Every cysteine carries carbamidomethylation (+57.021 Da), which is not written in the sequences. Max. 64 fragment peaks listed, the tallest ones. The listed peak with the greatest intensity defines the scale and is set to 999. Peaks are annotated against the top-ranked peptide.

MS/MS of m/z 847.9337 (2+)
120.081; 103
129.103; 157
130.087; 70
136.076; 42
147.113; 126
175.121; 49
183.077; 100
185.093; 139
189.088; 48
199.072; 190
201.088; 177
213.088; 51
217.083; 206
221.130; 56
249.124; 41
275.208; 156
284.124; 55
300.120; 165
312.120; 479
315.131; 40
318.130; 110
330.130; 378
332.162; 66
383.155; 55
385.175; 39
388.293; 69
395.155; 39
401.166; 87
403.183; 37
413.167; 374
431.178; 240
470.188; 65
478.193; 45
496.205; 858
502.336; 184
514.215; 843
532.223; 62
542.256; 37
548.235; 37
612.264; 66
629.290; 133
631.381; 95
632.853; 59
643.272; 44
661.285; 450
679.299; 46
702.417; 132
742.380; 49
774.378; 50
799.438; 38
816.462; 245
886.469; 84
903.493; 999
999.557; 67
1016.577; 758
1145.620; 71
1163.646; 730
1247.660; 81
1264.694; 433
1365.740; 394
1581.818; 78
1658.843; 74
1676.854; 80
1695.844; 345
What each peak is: 147.113 = y1, 275.208 = y2, 388.293 = y3, 502.336 = y4, 631.381 = y5, 702.417 = y6, 816.462 = y7, 903.493 = y8, 1016.577 = y9, 1163.646 = y10, 1264.694 = y11, 632.853 = y11^2+, 1365.740 = y12, 1581.818 = y14, 201.088 = b2, 330.130 = b3, 431.178 = b4, 532.223 = b5, 679.299 = b6, 129.103 = y1-H2O, 130.087 = y1-NH3, 799.438 = y7-NH3, 886.469 = y8-NH3, 999.557 = y9-NH3, 1247.660 = y11-NH3, 183.077 = b2-H2O, 312.120 = b3-H2O, 413.167 = b4-H2O, 514.215 = b5-H2O, 661.285 = b6-H2O, 403.183 = a4, 189.088 = SE-CO internal, 199.072 = SE-H2O internal, 217.083 = SE internal, 221.130 = TF-CO internal, 249.124 = TF internal, 300.120 = SET-H2O internal, 315.131 = NAE internal, 318.130 = SET internal, 120.081 = F immonium
Proposed sequence: [+42.0106]-ASETTFLSNAENLKK
Chance of being right: 0.99
Next best: -
Modified residues: acetylation on the N-terminus; Molecular formula: C73H119N19O27; Theoretical neutral mass: 1693.8523 Da; Precursor mass error: +0.3 ppm; Bonds covered: 14 of 14; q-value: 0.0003; Protein's organism: Sordaria macrospora; Neutral mass: 1693.853 Da; Order not shown by the fragments: none

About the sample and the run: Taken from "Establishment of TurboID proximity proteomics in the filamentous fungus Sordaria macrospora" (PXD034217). The sample was taken from Sordaria macrospora. Recorded for this sample: material: mycelium; medium: Sordaria Westergaard's medium with 50 nM biotin and 40 mg/L arginine; time: 4 days growth; treatment: biotin boost 10 µM, 30 min; extract: biotin affinity purification (Strep-Tactin). Digestion enzyme: trypsin. Instrument = Q Exactive HF. Fragments with a clear isotope pattern were recalculated as singly charged ions.